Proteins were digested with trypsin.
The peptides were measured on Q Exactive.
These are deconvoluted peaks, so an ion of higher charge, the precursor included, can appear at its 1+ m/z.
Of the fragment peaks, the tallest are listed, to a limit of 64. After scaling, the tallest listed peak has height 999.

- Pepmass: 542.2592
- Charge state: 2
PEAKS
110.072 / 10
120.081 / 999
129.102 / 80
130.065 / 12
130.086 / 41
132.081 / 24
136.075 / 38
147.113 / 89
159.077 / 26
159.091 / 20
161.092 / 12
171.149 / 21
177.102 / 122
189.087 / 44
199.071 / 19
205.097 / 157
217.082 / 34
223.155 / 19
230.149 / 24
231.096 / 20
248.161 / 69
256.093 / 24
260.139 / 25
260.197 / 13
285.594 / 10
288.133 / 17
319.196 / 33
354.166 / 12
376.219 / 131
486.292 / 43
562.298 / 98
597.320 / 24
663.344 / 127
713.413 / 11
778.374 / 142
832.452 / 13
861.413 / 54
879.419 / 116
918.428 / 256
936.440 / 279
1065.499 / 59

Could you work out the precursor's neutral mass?
The value is 1082.504 Da, the product of (m/z − 1.00728) and 2.

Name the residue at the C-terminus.
Lysine, i.e. K.

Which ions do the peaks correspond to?
147.113 -> y1 +K | 248.161 -> y2 +T | 319.196 -> y3 +A | 376.219 -> y4 +G | 562.298 -> y5 +W | 663.344 -> y6 +T | 778.374 -> y7 +D | 879.419 -> y8 +T | 936.440 -> y9 +G | 205.097 -> b2 +FG | 129.102 -> y1-H2O | 130.086 -> y1-NH3 | 230.149 -> y2-H2O | 861.413 -> y8-H2O | 918.428 -> y9-H2O | 288.133 -> b3-H2O | 177.102 -> a2 | 159.077 -> internal-GT | 189.087 -> internal-TD-CO | 199.071 -> internal-TD-H2O | 217.082 -> internal-TD | 120.081 -> immonium F | 159.091 -> immonium W

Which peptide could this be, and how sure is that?
FGTDTWGATK
Confidence in the match: 99%

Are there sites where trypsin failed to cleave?
None.

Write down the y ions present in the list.
y1, y2, y3, y4, y5, y6, y7, y8 and y9.